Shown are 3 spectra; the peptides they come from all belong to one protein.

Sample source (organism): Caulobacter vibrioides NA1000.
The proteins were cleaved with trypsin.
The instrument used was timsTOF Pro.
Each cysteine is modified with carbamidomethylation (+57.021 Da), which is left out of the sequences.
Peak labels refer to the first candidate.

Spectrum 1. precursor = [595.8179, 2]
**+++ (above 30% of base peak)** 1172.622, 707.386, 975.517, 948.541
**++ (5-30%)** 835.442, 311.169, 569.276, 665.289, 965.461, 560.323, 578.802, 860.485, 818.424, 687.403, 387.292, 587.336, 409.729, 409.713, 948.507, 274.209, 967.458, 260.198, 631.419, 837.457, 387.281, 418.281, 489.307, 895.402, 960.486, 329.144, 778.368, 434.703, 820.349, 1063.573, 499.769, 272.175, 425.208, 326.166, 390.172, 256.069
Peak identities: 260.198 = y(2), 560.323 = y(4), 707.386 = y(5), 835.442 = y(6), 948.541 = y(7), 818.424 = y(6)-NH3, 409.713 = y(6)-NH3++
Peptide: QNIQFNWIK
ID confidence: 99%

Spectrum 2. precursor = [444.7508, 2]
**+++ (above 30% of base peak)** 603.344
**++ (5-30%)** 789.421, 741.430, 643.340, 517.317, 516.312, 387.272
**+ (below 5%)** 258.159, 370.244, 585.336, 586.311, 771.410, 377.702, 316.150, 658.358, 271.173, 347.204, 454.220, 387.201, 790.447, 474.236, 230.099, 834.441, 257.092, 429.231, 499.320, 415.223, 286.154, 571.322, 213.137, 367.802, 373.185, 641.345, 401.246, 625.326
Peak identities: 387.272 = y(3), 516.312 = y(4), 603.344 = y(5), 789.421 = y(6), 286.154 = b(2), 373.185 = b(3), 271.173 = y(2)-NH3, 370.244 = y(3)-NH3, 585.336 = y(5)-H2O, 586.311 = y(5)-NH3, 771.410 = y(6)-H2O, 258.159 = a(2), 316.150 = int(SEV), 429.231 = int(SEVI)
Peptide: VWSEVIR
ID confidence: 99%

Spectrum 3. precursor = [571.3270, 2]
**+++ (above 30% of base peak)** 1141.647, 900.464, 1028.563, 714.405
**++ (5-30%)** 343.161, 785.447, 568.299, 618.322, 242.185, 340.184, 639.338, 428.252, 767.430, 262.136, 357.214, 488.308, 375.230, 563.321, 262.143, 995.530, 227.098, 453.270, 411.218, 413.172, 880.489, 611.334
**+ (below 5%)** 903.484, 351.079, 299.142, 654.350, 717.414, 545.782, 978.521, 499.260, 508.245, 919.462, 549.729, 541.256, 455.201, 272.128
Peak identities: 262.143 = y(2), 375.230 = y(3), 488.308 = y(4), 714.405 = y(6), 785.447 = y(7), 900.464 = y(8), 1028.563 = y(9), 242.185 = b(2), 357.214 = b(3), 428.252 = b(4), 654.350 = b(6), 767.430 = b(7), 995.530 = b(9), 340.184 = b(3)-NH3, 411.218 = b(4)-NH3, 978.521 = b(9)-NH3, 1141.647 = precursor, 453.270 = int(PEIL), 568.299 = int(PEILD)
Peptide: LKDAPEILDK
ID confidence: 99%

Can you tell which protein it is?
Sulfite reductase, beta subunit (cysI, A0A0H3C5T3).

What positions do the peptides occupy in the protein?
QNIQFNWIK (89-97), LKDAPEILDK (98-107), VWSEVIR (144-150).

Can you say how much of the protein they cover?
Coverage 5% (26/552 residues).